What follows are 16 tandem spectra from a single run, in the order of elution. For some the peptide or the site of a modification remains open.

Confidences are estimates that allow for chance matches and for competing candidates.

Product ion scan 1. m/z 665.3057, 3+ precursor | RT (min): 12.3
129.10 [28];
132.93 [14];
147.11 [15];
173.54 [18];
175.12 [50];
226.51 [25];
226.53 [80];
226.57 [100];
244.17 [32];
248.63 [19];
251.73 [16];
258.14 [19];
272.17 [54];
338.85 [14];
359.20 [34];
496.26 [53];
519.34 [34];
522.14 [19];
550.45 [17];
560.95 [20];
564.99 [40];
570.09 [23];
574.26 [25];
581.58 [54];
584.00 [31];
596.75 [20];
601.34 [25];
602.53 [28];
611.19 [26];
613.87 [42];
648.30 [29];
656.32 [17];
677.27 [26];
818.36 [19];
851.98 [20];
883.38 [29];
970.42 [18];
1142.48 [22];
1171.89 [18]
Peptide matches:
1) NRPAGEEESGDEQVHSPR | 0.90
Mods: none
Mass error: +3.4 ppm
Peaks accounted for:
mz,ion
175.12,y1 +R
272.17,y2 +P
359.20,y3 +S
496.26,b5
248.63,b5++
970.42,b9
1142.48,b11 +GD
818.36,b15++

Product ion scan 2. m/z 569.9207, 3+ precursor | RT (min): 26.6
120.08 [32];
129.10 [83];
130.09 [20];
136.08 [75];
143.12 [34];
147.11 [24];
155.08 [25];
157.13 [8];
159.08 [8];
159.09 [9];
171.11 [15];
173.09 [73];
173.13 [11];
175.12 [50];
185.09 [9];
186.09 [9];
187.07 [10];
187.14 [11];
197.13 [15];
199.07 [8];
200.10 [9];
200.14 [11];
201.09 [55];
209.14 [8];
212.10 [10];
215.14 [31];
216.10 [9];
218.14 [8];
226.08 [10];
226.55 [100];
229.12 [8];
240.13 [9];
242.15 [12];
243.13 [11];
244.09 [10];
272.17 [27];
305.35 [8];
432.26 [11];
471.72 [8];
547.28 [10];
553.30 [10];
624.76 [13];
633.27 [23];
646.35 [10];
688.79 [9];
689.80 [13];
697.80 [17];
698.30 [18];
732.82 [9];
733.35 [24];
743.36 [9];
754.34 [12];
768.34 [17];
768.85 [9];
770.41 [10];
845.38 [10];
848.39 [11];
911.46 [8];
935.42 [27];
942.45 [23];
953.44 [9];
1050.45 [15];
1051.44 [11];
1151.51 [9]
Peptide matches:
1) AEIENTDSDWDREK | 0.99
Mods: none
Mass error: +1.1 ppm
Peaks accounted for:
mz,ion
147.11,y1 +K
432.26,y3 +RE
547.28,y4 +D
848.39,y6 +DW
935.42,y7 +S
1050.45,y8 +D
1151.51,y9 +T
633.27,y10++ +N
697.80,y11++ +E
754.34,y12++ +I
201.09,b2 +AE
129.10,y1-H2O
130.09,y1-NH3
624.76,y10-NH3++
688.79,y11-H2O++
173.09,a2
159.09,immonium W
698.30,y11++ isotope

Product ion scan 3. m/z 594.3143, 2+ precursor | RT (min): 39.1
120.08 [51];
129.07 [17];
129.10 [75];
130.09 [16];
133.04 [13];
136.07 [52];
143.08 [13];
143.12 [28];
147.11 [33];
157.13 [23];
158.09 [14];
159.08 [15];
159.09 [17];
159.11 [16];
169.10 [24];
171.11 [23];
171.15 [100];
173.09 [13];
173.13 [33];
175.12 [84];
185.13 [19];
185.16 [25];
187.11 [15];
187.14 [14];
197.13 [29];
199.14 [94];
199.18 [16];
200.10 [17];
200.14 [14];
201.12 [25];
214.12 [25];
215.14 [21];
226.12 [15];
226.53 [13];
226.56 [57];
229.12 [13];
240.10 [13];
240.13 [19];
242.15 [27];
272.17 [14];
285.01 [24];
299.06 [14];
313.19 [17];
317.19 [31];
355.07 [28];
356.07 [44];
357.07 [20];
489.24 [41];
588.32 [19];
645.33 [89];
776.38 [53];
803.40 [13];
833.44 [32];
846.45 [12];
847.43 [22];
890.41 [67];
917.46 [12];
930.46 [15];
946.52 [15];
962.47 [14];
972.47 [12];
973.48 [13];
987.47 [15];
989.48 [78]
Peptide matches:
1) VVVNMGVGDAAR | 0.99
Mods: none
Mass error: +1.0 ppm
Peaks accounted for:
mz,ion
175.12,y1 +R
317.19,y3 +AA
489.24,y5 +GD
588.32,y6 +V
645.33,y7 +G
776.38,y8 +M
890.41,y9 +N
989.48,y10 +V
199.14,b2 +VV
158.09,y1-NH3
171.15,a2
214.12,internal-GVG
313.19,internal-VVN

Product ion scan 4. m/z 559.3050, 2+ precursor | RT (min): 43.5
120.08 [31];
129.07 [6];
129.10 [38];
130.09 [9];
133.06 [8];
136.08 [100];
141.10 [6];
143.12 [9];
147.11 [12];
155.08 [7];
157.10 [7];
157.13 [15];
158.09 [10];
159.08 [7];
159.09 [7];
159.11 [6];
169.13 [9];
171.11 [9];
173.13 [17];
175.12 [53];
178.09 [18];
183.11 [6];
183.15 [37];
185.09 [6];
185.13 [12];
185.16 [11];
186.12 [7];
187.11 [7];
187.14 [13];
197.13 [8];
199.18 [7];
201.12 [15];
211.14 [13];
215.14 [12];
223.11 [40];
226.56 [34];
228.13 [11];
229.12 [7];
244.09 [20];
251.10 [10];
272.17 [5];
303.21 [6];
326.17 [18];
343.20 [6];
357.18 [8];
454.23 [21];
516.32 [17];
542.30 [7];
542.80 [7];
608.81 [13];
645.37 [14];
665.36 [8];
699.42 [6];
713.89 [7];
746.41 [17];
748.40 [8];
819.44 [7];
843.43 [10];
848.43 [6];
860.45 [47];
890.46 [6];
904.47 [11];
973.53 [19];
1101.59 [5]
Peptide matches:
1) INAATMLGQAK | 0.90
Mods: none
Mass error: -0.6 ppm
Peaks accounted for:
mz,ion
147.11,y1 +K
748.40,y7
819.44,y8 +A
228.13,b2 +IN
129.10,y1-H2O
130.09,y1-NH3
201.12,y2-NH3
454.23,b5-NH3

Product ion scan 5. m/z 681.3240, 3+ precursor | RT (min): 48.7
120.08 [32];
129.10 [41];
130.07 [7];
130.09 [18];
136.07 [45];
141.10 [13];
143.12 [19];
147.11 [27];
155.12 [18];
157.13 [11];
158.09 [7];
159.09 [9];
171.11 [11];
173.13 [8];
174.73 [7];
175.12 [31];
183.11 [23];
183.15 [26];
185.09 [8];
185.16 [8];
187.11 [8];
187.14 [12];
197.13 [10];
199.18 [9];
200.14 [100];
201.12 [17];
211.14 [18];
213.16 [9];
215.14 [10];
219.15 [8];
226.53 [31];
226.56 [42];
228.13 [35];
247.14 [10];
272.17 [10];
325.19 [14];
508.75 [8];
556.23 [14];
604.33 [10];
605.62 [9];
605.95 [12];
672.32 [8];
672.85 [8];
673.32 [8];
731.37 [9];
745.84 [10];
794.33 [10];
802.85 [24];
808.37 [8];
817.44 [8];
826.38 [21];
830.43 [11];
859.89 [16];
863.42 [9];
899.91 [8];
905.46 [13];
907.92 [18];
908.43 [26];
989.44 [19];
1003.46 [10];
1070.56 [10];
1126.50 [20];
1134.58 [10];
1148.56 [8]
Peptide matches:
1) NLPLNSNYHYDYTGSGVK | 0.90
Mods: none
Mass error: -1.9 ppm
Peaks accounted for:
mz,ion
147.11,y1 +K
826.38,y8
989.44,y9 +Y
1126.50,y10 +H
745.84,y13++ +SNY
802.85,y14++ +N
907.92,y16++ +PL
228.13,b2 +NL
325.19,b3 +P
129.10,y1-H2O
130.09,y1-NH3
187.11,y4-NH3++
808.37,y8-H2O
794.33,y14-NH3++
200.14,a2
136.07,immonium Y
908.43,y16++ isotope

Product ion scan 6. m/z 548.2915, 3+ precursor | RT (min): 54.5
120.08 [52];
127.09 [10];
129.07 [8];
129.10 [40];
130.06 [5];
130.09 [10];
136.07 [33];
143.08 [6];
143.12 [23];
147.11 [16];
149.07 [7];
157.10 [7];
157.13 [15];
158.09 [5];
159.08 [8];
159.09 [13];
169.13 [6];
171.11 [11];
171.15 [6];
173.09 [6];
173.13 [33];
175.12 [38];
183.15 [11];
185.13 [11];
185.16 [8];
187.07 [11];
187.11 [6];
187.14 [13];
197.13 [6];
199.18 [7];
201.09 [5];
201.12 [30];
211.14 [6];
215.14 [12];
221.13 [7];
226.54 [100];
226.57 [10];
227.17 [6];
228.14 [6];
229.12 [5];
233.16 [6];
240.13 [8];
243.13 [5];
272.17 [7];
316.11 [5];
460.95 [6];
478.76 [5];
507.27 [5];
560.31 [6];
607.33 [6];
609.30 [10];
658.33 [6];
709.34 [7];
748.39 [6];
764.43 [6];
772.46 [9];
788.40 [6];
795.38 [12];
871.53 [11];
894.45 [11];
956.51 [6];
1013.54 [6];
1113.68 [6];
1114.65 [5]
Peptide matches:
1) MQGISLGPADLAADRK | 0.90
Mods: none
Mass error: +1.1 ppm
Peaks accounted for:
mz,ion
147.11,y1 +K
560.31,y5
956.51,y9
478.76,y9++
1013.54,y10 +G
507.27,y10++
607.33,y12++ +SL
129.10,y1-H2O
130.09,y1-NH3

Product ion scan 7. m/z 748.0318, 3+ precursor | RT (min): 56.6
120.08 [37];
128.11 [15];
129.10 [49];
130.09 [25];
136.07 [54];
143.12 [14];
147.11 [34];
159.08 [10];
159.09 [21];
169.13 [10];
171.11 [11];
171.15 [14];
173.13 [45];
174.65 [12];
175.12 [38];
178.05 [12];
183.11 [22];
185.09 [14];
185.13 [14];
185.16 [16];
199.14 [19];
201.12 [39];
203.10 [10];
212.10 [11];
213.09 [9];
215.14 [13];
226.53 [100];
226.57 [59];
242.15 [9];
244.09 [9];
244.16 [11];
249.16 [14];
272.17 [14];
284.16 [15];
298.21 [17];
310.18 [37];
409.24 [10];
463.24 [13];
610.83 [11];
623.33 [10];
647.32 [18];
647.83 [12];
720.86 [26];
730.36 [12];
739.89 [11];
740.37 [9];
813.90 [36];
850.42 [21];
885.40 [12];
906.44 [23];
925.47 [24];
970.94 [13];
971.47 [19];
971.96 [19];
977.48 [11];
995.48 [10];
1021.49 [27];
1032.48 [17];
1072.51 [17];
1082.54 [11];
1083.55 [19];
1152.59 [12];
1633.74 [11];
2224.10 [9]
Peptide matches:
1) VTTENAWFAARPSGTEDVYK | 0.90
Mods: none
Mass error: +1.5 ppm
Peaks accounted for:
mz,ion
147.11,y1 +K
310.18,y2 +Y
409.24,y3 +V
995.48,y9
647.32,y12++ +AAR
720.86,y13++ +F
813.90,y14++ +W
906.44,y16++ +NA
1021.49,y18++ +TE
201.12,b2 +VT
129.10,y1-H2O
130.09,y1-NH3
183.11,b2-H2O
284.16,b3-H2O
173.13,a2
120.08,immonium F
136.07,immonium Y
159.09,immonium W

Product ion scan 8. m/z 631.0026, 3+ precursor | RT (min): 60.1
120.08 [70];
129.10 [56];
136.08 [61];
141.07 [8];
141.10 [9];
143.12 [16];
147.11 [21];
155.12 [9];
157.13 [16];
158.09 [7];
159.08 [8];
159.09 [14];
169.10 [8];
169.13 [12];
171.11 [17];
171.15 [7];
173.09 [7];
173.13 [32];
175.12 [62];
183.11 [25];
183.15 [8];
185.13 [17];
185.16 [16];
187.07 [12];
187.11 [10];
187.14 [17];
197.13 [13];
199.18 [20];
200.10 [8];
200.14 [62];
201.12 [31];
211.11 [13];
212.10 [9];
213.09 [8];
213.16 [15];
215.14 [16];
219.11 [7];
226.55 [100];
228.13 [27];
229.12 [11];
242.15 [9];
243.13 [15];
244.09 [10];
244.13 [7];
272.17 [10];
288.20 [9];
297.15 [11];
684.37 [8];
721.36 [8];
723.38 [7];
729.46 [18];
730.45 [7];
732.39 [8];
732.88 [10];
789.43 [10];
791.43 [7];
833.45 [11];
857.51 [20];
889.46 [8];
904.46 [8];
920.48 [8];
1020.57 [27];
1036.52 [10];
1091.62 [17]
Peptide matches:
1) NLSIEDQAYQVDLVKR | 0.90
Mods: none
Mass error: +0.7 ppm
Peaks accounted for:
mz,ion
175.12,y1 +R
729.46,y6
857.51,y7 +Q
1020.57,y8 +Y
1091.62,y9 +A
732.39,y12++ +EDQ
228.13,b2 +NL
158.09,y1-NH3
723.38,y12-H2O++
211.11,b2-NH3
297.15,b3-H2O
200.14,a2
136.08,immonium Y

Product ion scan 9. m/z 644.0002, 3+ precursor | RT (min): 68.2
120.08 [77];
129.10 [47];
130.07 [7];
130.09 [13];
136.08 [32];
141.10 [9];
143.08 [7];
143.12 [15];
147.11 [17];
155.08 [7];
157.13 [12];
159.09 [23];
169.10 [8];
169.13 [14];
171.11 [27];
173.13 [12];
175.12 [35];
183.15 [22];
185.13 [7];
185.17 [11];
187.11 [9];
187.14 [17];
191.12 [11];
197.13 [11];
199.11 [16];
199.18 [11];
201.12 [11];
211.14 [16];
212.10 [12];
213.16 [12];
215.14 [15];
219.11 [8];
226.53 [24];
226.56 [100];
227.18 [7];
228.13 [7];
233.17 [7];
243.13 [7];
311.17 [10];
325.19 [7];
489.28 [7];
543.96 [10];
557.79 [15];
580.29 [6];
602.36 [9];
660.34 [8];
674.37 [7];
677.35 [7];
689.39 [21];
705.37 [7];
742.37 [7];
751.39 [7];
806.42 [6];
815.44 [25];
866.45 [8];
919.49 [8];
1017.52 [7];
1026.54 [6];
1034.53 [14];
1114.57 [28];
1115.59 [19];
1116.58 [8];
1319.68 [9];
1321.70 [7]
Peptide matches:
1) FAPLNSWPDNVSLDKAR | 0.65
2) FAPINSWPDNVSLDKAR | 0.25
I/L variants: identical fragment masses.
Peaks accounted for (first sequence):
mz,ion
175.12,y1 +R
489.28,y4 +DKA
602.36,y5 +L
689.39,y6 +S
1017.52,y9 +DNV
1114.57,y10 +P
557.79,y10++
219.11,b2 +FA
742.37,y13-H2O++
191.12,a2
325.19,internal-PLN
120.08,immonium F
159.09,immonium W

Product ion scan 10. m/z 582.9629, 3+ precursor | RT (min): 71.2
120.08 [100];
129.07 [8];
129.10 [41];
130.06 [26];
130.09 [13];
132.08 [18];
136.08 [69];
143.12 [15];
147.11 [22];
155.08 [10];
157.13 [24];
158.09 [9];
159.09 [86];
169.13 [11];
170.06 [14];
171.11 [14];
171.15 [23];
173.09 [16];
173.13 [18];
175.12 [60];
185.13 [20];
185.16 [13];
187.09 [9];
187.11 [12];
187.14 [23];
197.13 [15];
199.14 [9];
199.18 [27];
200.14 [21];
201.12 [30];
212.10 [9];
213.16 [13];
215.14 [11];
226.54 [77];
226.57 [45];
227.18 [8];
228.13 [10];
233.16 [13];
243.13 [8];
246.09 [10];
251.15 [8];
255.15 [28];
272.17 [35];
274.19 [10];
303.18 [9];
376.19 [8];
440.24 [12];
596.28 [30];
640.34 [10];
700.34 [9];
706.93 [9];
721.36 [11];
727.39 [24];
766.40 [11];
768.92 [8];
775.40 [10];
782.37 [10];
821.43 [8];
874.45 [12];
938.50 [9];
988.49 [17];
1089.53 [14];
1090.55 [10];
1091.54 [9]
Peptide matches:
1) WLGGMLTNFSTVHQR | 0.99
Mods: none
Mass error: -0.2 ppm
Peaks accounted for:
mz,ion
175.12,y1 +R
303.18,y2 +Q
440.24,y3 +H
640.34,y5 +TV
727.39,y6 +S
874.45,y7 +F
988.49,y8 +N
1089.53,y9 +T
158.09,y1-NH3
272.17,a2
228.13,internal-LGG
246.09,internal-GGM
120.08,immonium F
159.09,immonium W

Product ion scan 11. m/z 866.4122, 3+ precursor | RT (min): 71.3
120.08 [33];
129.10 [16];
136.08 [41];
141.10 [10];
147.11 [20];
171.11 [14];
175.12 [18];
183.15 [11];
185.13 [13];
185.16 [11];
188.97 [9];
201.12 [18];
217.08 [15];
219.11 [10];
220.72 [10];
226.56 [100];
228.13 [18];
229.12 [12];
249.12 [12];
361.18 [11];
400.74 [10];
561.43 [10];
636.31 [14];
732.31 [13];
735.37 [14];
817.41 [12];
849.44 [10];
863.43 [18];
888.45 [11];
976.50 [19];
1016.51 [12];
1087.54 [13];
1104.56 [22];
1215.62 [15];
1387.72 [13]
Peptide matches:
1) SETFTTADDNQPSVQIQVFQGER | 0.90
Mods: none
Mass error: +4.1 ppm
Peaks accounted for:
mz,ion
175.12,y1 +R
361.18,y3 +GE
636.31,y5 +FQ
735.37,y6 +V
863.43,y7 +Q
976.50,y8 +I
1104.56,y9 +Q
1387.72,y12 +PSV
217.08,b2 +SE
1087.54,y9-NH3
120.08,immonium F

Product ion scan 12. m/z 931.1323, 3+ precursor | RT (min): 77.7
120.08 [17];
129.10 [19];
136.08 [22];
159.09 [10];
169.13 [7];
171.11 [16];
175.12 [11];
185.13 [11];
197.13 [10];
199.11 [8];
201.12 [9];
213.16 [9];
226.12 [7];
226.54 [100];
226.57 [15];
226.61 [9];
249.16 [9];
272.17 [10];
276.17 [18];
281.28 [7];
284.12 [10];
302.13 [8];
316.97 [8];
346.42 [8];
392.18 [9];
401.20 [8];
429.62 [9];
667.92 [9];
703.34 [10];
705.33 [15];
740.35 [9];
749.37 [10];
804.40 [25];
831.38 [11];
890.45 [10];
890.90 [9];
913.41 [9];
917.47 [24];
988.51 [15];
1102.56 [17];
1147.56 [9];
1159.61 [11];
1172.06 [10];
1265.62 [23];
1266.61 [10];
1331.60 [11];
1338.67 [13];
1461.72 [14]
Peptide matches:
1) ETAVVWDKNTGEPVYNAIVWQDTR | 0.90
Mods: none
Mass error: +4.9 ppm
Peaks accounted for:
mz,ion
175.12,y1 +R
276.17,y2 +T
705.33,y5 +WQD
804.40,y6 +V
917.47,y7 +I
988.51,y8 +A
1102.56,y9 +N
1265.62,y10 +Y
1461.72,y12 +PV
302.13,b3 +ETA
401.20,b4 +V
284.12,b3-H2O
136.08,immonium Y
159.09,immonium W

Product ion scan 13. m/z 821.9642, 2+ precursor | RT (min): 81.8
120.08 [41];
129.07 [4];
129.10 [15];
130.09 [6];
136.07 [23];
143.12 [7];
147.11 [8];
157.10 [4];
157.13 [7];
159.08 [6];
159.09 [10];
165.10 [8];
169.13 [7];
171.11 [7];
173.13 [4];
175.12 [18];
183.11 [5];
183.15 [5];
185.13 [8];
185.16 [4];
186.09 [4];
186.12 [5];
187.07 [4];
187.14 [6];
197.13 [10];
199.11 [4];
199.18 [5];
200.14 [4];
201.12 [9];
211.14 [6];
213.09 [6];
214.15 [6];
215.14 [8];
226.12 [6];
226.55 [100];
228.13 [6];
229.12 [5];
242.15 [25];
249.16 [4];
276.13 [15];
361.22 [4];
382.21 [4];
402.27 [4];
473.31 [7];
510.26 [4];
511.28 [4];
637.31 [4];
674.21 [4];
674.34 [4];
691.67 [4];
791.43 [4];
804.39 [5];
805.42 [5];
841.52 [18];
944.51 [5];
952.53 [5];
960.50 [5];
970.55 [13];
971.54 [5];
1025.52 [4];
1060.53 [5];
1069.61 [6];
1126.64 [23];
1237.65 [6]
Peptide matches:
1) AGIFQGVEPTAVAALAK | 0.99
Mods: none
Mass error: +2.9 ppm
Peaks accounted for:
mz,ion
147.11,y1 +K
402.27,y4 +ALA
473.31,y5 +A
970.55,y10
1069.61,y11 +V
1126.64,y12 +G
129.07,b2 +AG
242.15,b3 +I
129.10,y1-H2O
130.09,y1-NH3
200.14,y2-H2O
201.12,y2-NH3
214.15,a3
511.28,internal-PTAVAA
120.08,immonium F

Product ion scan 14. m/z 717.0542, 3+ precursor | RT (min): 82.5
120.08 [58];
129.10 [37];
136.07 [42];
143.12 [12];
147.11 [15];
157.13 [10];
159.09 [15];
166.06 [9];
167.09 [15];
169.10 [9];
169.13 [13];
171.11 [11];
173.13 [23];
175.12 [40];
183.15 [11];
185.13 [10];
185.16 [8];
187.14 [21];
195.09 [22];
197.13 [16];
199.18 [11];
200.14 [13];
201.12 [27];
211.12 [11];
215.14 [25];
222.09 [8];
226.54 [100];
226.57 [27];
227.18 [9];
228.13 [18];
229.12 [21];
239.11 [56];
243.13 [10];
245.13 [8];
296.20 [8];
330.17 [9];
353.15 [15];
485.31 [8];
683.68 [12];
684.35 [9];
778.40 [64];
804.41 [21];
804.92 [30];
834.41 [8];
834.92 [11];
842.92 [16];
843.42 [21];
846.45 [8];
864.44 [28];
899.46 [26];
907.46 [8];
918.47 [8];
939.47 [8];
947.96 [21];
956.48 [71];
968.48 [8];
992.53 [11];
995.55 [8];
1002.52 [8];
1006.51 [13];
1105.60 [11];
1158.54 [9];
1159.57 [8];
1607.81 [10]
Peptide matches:
1) LTVEVPFEELKPSLDAAYK | 0.90
Mods: none
Mass error: +2.5 ppm
Peaks accounted for:
mz,ion
147.11,y1 +K
864.44,y8
992.53,y9 +K
1105.60,y10 +L
1607.81,y14
804.41,y14++
918.47,y16++ +EV
215.14,b2 +LT
129.10,y1-H2O
197.13,b2-H2O
296.20,b3-H2O
187.14,a2
120.08,immonium F
136.07,immonium Y
804.92,y14++ isotope

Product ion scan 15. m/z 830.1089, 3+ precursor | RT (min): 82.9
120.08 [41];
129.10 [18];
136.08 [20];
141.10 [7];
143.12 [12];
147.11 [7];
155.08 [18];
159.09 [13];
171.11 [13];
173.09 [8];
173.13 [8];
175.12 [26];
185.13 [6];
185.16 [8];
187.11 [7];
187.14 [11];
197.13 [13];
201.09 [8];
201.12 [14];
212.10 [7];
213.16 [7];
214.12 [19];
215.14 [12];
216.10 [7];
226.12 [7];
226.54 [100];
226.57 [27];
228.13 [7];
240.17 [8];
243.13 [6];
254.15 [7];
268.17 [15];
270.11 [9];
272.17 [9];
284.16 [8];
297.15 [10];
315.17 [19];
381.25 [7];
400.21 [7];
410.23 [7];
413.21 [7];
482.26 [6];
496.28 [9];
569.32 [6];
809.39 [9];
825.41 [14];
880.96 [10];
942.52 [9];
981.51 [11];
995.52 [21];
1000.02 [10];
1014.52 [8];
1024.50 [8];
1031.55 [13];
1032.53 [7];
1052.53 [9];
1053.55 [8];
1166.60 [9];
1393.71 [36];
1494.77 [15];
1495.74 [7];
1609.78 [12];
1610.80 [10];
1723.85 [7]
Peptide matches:
1) VNTIAPGIIDTPMLAGVTEEYRK | 0.90
Mods: none
Mass error: +0.2 ppm
Peaks accounted for:
mz,ion
147.11,y1 +K
825.41,y6
413.21,y6++
981.51,y8 +GV
1052.53,y9 +A
1393.71,y12 +PML
1494.77,y13 +T
1609.78,y14 +D
995.52,y18++
214.12,b2 +VN
315.17,b3 +T
129.10,y1-H2O
297.15,b3-H2O
482.26,b5-NH3
226.12,internal-APG
228.13,internal-AGV
268.17,internal-PGI
381.25,internal-PGII
496.28,internal-PGIID
136.08,immonium Y

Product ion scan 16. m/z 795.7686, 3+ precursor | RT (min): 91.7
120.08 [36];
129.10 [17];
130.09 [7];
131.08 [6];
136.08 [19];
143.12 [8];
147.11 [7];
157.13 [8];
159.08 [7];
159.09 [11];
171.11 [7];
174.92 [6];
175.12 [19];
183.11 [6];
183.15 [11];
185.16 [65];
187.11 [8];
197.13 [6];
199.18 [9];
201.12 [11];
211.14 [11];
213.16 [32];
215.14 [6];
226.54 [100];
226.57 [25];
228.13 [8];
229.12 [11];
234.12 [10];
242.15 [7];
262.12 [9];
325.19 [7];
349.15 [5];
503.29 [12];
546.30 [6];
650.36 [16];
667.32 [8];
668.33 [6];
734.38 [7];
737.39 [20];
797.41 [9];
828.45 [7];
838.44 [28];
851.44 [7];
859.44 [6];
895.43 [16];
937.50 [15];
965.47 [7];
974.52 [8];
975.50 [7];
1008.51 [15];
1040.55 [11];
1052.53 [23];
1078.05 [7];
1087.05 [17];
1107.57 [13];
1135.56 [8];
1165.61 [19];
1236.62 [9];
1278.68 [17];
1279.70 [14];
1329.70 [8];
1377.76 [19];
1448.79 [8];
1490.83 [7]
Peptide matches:
1) LVTGGTDNHLVLLDVTSFGLTGR | 0.80
2) LVTGGTDNHIVLLDVTSFGLTGR | 0.10
I/L variants: identical fragment masses.
Peaks accounted for (first sequence):
mz,ion
175.12,y1 +R
503.29,y5
650.36,y6 +F
737.39,y7 +S
838.44,y8 +T
937.50,y9 +V
1052.53,y10 +D
1165.61,y11 +L
1278.68,y12 +L
1377.76,y13 +V
1490.83,y14 +L
1087.05,y21++
213.16,b2 +LV
895.43,b9
1008.51,b10 +L
1107.57,b11 +V
1448.79,b14 +LLD
1078.05,y21-H2O++
859.44,b17-H2O++
185.16,a2
131.08,internal-TG-CO
143.12,internal-GL-CO
159.08,internal-TG
171.11,internal-GL
183.11,internal-VT-H2O
197.13,internal-LT-H2O
201.12,internal-VT
215.14,internal-LT
229.12,internal-LD
120.08,immonium F

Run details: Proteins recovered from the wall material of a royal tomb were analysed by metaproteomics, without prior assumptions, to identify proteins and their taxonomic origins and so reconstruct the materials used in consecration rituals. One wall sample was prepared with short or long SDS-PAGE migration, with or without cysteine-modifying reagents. Sample details: material: tomb wall material. Peptides were produced with trypsin as the protease. Instrument | Orbitrap Exploris 480.